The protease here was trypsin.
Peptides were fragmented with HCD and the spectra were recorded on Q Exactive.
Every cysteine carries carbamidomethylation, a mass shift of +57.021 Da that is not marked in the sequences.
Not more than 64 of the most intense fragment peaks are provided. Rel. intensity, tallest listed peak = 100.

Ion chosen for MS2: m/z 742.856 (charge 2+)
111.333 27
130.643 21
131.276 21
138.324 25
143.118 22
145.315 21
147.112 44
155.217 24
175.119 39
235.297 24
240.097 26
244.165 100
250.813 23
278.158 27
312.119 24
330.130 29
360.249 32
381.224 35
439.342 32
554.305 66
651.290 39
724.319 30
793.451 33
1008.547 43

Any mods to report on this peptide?
Yes, the peptide is modified: acetylation on the N-terminus and oxidation on M4.

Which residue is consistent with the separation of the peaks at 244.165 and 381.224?
Spacing 137.059 -> histidine (H), residue mass 137.059.

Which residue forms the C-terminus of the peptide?
Lysine, written K.

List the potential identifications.
[Acetyl]-ATDM[Oxidation]SQGELIHPK
Match confidence: 0.99
Other possibilities: n/a

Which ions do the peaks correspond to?
y1 +K 147.112, y2 +P 244.165, y3 +H 381.224, y7 793.451, y9 +SQ 1008.547, b3 +[Acetyl]-ATD 330.130, b3-H2O 312.119

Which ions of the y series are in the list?
y1, y2, y3, y7 and y9.

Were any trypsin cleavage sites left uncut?
Missed cleavages: none.